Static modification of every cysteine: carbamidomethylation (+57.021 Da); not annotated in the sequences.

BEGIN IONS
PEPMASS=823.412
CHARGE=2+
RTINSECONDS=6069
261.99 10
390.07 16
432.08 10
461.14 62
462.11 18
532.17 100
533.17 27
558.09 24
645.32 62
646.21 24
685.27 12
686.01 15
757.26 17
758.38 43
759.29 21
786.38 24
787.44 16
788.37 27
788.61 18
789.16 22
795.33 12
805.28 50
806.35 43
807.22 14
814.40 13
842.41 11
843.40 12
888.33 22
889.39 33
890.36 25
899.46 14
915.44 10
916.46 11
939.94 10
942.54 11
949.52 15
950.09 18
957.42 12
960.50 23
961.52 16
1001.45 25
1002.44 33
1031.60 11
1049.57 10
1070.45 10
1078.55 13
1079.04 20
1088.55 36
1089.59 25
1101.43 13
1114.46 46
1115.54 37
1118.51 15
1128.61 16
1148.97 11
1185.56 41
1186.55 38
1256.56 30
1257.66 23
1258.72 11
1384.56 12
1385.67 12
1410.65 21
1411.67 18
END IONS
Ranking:
1. DLDDVQAMLLAAQSR [0.99]
Modifications: none
Bond coverage: 9 of 14
Measured neutral mass: 1644.809 Da
Peaks accounted for:
261.99 y2 +SR
390.07 y3 +Q
461.14 y4 +A
532.17 y5 +A
645.32 y6 +L
758.38 y7 +L
889.39 y8 +M
960.50 y9 +A
1088.55 y10 +Q
558.09 b5
757.26 b7 +QA
888.33 b8 +M
1001.45 b9 +L
1114.46 b10 +L
1185.56 b11 +A
1256.56 b12 +A
1384.56 b13 +Q
814.40 precursor-H2O^2+
462.11 y4 13C
533.17 y5 13C
646.21 y6 13C
759.29 y7 13C
961.52 y9 13C
1089.59 y10 13C
1115.54 b10 13C
1186.55 b11 13C
1257.66 b12 13C
1385.67 b13 13C

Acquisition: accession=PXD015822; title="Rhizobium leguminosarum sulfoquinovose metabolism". Biological source: Rhizobium cf. leguminosarum. The study examines how Rhizobium leguminosarum metabolises sulfoquinovose by comparing whole-cell proteomes of cultures grown with and without sulfoquinovose. Five biological replicates per growth condition were analysed by label-free quantification. Conditions of this sample: material: whole cell lysate; treatment: sulfoquinovose. Protease: trypsin. Mass spectrometer: LTQ Orbitrap Elite. Fragmentation method: CID. Low-resolution MS/MS; allow 0.5 m/z on fragment masses.